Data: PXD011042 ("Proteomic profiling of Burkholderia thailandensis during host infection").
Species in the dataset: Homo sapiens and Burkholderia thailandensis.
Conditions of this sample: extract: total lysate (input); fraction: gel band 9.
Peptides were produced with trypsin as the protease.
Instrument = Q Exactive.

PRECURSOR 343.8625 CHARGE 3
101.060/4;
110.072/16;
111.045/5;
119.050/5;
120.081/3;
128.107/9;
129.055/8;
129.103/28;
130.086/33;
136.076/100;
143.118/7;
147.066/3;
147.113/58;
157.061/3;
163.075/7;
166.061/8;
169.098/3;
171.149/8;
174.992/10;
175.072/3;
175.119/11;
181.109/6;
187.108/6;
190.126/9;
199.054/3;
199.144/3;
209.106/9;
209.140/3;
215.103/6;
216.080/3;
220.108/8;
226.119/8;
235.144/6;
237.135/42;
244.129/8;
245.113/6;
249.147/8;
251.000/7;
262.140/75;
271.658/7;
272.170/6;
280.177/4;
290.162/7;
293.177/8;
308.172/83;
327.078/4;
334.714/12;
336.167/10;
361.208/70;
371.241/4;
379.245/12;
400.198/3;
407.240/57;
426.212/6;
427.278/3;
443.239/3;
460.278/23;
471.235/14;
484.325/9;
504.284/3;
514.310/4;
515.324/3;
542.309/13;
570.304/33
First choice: VHAVYVVDK
Match confidence: 0.99
Alternatives: none in contention
Error: +0.2 ppm
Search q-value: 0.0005
Protein match: Universal stress family protein (C7S16_6203, A0AAW9CMM7)
Position in protein: 77-85
Precursor neutral mass: 1028.566 Da
Fragment assignments:
- H immonium, 110.072
- y1-H2O, 129.103
- y1-NH3, 130.086
- Y immonium, 136.076
- y1, 147.113
- internal VV-CO, 171.149
- y3^2, 181.109
- internal VD-CO, 187.108
- internal VV, 199.144
- a2, 209.140
- internal VD, 215.103
- b2, 237.135
- y2-H2O, 244.129
- y2-NH3, 245.113
- y2, 262.140
- a3, 280.177
- b3-H2O, 290.162
- b3, 308.172
- y3, 361.208
- a4, 379.245
- b4, 407.240
- y4, 460.278
- internal HAVY, 471.235
- a5, 542.309
- b5, 570.304